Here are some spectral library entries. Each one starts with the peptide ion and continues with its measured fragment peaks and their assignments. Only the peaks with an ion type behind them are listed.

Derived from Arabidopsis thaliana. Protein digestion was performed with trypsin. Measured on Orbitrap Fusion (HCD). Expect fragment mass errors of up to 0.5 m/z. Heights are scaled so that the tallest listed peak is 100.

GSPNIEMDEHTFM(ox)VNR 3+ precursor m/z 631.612
<peaks>
(289.25 19) <y2>
(535.17 18) <y4>
(582.66 21) <y9++>
(584.02 100) <y14+++>
(648.45 44) <y10++>
(713.23 91) <y11++>
(760.57 29) <y12-H2O++>
(769.41 88) <y12++>
(783.35 35) <y6>
(826.71 39) <y13++>
(851.08 18) <b15-H2O++>
(875.14 48) <y14++>
</peaks>
Confidence: high, 99%

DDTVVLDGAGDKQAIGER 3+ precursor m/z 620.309
<peaks>
(203.07 10) <a2>
(231.05 14) <b2>
(286.17 8) <y2-H2O>
(314.04 33) <b3-H2O>
(332.09 18) <b3>
(361.26 14) <y3>
(413.11 17) <b4-H2O>
(431.22 11) <b4>
(545.24 14) <y5>
(551.29 36) <y11++>
(608.73 32) <y12++>
(665.50 100) <y13++>
(714.84 83) <y14++>
(755.54 8) <y15-H2O++>
(764.36 25) <y15++>
(797.39 6) <b8-H2O>
(815.04 14) <y16++>
(973.46 9) <y9>
</peaks>
Confidence: high, 99%